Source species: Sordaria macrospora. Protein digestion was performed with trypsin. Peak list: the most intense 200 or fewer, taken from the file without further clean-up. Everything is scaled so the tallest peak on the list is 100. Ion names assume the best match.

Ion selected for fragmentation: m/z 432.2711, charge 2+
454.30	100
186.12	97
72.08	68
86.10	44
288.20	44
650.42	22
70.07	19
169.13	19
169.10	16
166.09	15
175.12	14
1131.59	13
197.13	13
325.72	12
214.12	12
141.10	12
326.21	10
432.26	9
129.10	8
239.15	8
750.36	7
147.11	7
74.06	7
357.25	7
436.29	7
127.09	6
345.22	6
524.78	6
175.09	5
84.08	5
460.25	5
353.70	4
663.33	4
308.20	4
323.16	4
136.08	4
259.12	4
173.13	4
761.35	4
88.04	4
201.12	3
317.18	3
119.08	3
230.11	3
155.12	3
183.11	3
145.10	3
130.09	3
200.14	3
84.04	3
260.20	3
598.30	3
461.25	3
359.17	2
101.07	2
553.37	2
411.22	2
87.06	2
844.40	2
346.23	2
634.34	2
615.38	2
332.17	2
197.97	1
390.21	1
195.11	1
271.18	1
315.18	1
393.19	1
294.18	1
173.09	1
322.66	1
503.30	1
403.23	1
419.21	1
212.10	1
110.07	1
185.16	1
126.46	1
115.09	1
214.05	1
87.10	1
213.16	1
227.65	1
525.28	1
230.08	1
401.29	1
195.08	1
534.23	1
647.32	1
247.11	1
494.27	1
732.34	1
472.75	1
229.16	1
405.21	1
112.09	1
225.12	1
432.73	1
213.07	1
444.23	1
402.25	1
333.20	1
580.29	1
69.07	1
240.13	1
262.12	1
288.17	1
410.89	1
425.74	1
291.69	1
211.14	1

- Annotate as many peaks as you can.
  147.11 y1+ +K | 260.20 y2+ +L | 357.25 y3+ +P | 454.30 y4+ +P | 227.65 y4++ | 553.37 y5+ +V | 650.42 y6+ +P | 325.72 y6++ | 214.12 b2+ +NV | 129.10 y1-H2O+ | 130.09 y1-NH3+ | 436.29 y4-H2O+ | 87.06 a1+ | 186.12 a2+ | 169.13 int VP-CO | 195.11 int PP | 197.13 int VP | 211.14 int PL | 294.18 int PVP | 308.20 int PPL | 70.07 Imm-P | 72.08 Imm-V | 84.08 Imm-K-NH3 | 86.10 Imm-L/I | 87.10 Imm-L/I isotope

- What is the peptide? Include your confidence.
  NVPVPPLK (almost certain, 99%)